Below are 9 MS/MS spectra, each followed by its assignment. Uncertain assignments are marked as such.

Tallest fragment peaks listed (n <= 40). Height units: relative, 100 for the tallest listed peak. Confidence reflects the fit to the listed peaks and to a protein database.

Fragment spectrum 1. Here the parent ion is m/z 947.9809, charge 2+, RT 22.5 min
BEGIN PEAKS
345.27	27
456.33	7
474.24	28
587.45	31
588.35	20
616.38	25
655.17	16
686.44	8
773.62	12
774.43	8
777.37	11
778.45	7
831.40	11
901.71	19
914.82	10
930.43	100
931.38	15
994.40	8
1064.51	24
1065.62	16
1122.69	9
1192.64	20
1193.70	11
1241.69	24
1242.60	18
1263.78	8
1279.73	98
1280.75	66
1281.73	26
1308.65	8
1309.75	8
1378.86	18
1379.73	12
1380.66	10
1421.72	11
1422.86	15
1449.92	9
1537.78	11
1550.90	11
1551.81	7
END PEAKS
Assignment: KTESAVSQM[Dioxidation]QSVIELGR
ID confidence: 90%
Chemical formula: C77H135N23O30S
Intensity explained: 62%
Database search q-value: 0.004
Residues whose order the peaks leave open: K1-S4, S11-V12, L15-R17
Marked peaks:
m/z 1279.73: y11
m/z 1280.75: y11+i
m/z 587.45: y5
m/z 474.24: y4
m/z 345.27: y3
m/z 616.38: b6
m/z 1064.51: y9
m/z 1192.64: y10
m/z 901.71: y8
m/z 1378.86: y12
m/z 1065.62: y9+i
m/z 773.62: y7
m/z 1379.73: y12+i
m/z 1193.70: y10+i
m/z 1421.72: b13
m/z 1550.90: b14
m/z 831.40: b8
m/z 1122.69: b10
m/z 1449.92: y13
m/z 994.40: b9
m/z 1308.65: b12
m/z 774.43: y7+i
m/z 1551.81: b14+i
m/z 456.33: y4-H2O

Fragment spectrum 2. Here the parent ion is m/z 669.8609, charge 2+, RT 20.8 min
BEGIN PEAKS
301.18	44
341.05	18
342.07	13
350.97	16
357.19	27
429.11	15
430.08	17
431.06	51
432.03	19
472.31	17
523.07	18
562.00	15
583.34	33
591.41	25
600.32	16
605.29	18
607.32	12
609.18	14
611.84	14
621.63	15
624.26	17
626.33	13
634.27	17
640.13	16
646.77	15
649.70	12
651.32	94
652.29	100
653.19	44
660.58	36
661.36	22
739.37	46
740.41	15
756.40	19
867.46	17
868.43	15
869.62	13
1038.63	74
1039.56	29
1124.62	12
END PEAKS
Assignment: [Formyl]-RGDIIGVQGNPGK
ID confidence: 75%
Marked peaks:
m/z 1038.63: b10
m/z 739.37: b7
m/z 301.18: y3
m/z 660.58: precursor-H2O^2
m/z 583.34: b5
m/z 1039.56: b10+i
m/z 357.19: b3
m/z 756.40: y8
m/z 472.31: y5
m/z 867.46: b8
m/z 600.32: y6
m/z 740.41: b7+i

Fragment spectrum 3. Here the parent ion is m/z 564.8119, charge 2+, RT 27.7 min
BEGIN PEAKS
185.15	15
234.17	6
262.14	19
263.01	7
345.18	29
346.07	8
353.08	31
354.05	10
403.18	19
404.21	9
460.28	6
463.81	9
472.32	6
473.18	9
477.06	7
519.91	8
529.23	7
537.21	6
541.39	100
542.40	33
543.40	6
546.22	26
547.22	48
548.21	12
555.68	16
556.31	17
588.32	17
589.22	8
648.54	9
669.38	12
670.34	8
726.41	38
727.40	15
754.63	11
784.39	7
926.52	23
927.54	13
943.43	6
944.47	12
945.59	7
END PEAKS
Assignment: LAW[Dioxidation]GQPVGLR
ID confidence: 90%
Chemical formula: C51H81N15O14
Intensity explained: 54%
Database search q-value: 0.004
Residues whose order the peaks leave open: L1-A2, P6-V7, G8-R10
Marked peaks:
m/z 541.39: y5
m/z 726.41: y7
m/z 542.40: y5+i
m/z 345.18: y3
m/z 926.52: a9 or y8-H2O
m/z 403.18: b3
m/z 588.32: b5
m/z 555.68: precursor-H2O^2
m/z 185.15: b2
m/z 727.40: y7+i
m/z 944.47: y8
m/z 669.38: y6
m/z 589.22: b5+i
m/z 945.59: y8+i
m/z 784.39: b7
m/z 460.28: b4

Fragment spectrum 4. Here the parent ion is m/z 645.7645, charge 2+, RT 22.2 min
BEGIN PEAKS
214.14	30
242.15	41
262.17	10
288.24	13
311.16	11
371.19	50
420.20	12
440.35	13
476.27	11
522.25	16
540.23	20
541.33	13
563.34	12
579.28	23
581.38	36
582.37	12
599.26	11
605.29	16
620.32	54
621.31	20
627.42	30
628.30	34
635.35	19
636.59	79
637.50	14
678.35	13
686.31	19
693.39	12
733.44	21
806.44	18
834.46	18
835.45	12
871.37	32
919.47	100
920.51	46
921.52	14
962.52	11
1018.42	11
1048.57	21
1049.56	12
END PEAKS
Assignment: GSQFGQSC[Carbamidomethyl]C[Trioxidation]LR
ID confidence: 90%
Chemical formula: C49H79N17O20S2
Intensity explained: 28%
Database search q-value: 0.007
Residues whose order the peaks leave open: G1-Q3, G5-Q6, C8-C9, L10-R11
Marked peaks:
m/z 636.59: precursor-H2O^2
m/z 581.38: y4-H2O
m/z 871.37: y7
m/z 686.31: y5
m/z 834.46: b8-H2O
m/z 605.29: b6
m/z 288.24: y2
m/z 582.37: y4-H2O+i
m/z 835.45: b8-H2O+i
m/z 420.20: b4
m/z 1018.42: y8
m/z 599.26: y4

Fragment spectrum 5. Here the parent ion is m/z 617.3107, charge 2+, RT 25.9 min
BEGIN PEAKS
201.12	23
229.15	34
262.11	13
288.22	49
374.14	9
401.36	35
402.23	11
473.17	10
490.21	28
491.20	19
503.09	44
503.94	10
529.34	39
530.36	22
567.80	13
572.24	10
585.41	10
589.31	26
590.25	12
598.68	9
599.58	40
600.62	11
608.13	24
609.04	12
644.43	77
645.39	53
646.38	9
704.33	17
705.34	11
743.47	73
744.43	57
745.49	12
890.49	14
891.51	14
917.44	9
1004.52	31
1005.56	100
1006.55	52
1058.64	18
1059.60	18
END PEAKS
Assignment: VEN[Deamidated]M[Oxidation]VDQLLR
ID confidence: 75%
Next best: VENM[Oxidation]VDQ[Deamidated]LLR (prob. 25%)
Too few site-determining ions to place the modification firmly.
Marked peaks (top candidate):
m/z 1005.56: y8
m/z 644.43: y5
m/z 743.47: y6
m/z 1006.55: y8+i
m/z 288.22: y2
m/z 503.09: y8^2
m/z 529.34: y4
m/z 401.36: y3
m/z 229.15: b2
m/z 608.13: precursor-H2O^2
m/z 201.12: a2
m/z 491.20: b4
m/z 1059.60: b9
m/z 890.49: y7
m/z 567.80: y9^2
m/z 402.23: y3+i
m/z 705.34: b6
m/z 473.17: b4-H2O
m/z 572.24: b5-H2O

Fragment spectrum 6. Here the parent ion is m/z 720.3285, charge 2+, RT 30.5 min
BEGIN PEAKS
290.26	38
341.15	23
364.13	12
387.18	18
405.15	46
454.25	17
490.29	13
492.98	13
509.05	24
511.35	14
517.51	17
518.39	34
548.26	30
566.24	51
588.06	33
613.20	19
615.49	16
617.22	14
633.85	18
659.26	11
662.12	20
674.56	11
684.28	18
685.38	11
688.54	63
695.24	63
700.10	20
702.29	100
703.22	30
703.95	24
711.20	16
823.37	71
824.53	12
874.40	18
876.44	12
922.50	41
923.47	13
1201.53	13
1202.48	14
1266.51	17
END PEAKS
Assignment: [Formyl]-M[Oxidation]NDIVKEFEDR
ID confidence: 85%
Chemical formula: C60H94N16O23S
Intensity explained: 47%
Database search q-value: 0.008
Residues whose order the peaks leave open: M1-D3, E9-R11
Marked peaks:
m/z 823.37: y6
m/z 695.24: y5
m/z 566.24: y4
m/z 405.15: b3
m/z 922.50: y7
m/z 290.26: y2 or b2
m/z 518.39: b4 or y8^2
m/z 548.26: y4-H2O
m/z 387.18: b3-H2O
m/z 874.40: b7
m/z 711.20: precursor-H2O^2
m/z 617.22: b5
m/z 511.35: b8^2
m/z 923.47: y7+i
m/z 490.29: a4
m/z 824.53: y6+i

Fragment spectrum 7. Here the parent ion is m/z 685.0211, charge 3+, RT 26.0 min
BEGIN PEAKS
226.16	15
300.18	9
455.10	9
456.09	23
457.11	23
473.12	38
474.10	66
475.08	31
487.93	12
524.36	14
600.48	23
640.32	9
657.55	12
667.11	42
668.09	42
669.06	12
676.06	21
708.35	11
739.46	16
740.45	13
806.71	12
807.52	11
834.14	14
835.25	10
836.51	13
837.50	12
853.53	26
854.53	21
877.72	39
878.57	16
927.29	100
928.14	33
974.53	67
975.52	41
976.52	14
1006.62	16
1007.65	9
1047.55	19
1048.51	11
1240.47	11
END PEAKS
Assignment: TVVSGLVNHVPLEQM[Dioxidation]QNR
ID confidence: 40%
Marked peaks:
m/z 927.29: y16^2
m/z 877.72: y15^2
m/z 1047.55: y8
m/z 1006.62: b10
m/z 524.36: y8^2
m/z 834.14: y14^2
m/z 1048.51: y8+i
m/z 708.35: y5
m/z 300.18: b3
m/z 1007.65: b10+i

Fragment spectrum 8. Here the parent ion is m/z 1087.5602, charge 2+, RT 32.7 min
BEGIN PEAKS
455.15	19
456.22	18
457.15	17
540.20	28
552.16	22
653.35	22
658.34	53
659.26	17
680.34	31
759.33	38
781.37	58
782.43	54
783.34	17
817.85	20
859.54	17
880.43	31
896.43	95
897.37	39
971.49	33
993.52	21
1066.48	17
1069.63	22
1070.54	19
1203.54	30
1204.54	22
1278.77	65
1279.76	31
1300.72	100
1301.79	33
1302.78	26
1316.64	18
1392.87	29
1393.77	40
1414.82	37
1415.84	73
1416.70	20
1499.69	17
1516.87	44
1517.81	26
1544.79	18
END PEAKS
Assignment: AAYPDLENPPLLVTPSQQAK + a sodium ion in place of a proton (+21.982 Da) (site open)
ID confidence: 40%
Marked peaks:
m/z 896.43: b8
m/z 1415.84: b13
m/z 1278.77: y12
m/z 658.34: y6
m/z 1516.87: b14
m/z 897.37: b8+i
m/z 759.33: y7
m/z 971.49: y9
m/z 1279.76: y12+i
m/z 1203.54: b11
m/z 1392.87: y13
m/z 540.20: b5
m/z 1517.81: b14+i
m/z 1204.54: b11+i
m/z 653.35: b6
m/z 993.52: b9
m/z 817.85: y15^2
m/z 1416.70: b13+i
m/z 1316.64: b12
m/z 659.26: y6+i
m/z 1499.69: b14-NH3

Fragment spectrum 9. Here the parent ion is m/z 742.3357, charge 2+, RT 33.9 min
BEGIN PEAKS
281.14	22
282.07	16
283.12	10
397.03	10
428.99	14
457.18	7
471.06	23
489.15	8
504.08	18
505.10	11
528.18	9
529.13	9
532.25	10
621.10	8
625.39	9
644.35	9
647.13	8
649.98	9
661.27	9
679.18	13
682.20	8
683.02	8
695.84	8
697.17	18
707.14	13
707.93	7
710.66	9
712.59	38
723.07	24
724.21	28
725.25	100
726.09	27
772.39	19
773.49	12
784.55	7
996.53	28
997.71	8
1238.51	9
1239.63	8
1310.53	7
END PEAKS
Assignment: unidentified

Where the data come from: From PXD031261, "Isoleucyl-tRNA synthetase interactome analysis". The origin of the sample is Homo sapiens. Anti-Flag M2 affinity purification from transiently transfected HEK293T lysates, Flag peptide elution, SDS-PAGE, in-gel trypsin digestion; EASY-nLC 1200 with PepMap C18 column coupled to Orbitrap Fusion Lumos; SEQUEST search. Recorded for this sample: strain: HEK293T; material: cells; extract: anti-Flag affinity purification eluate, in-gel tryptic digest. Digestion of the proteins employed trypsin. The spectra come from Orbitrap Fusion Lumos, and fragmentation was by CID. The fragment scans are low resolution (about ±0.5 m/z).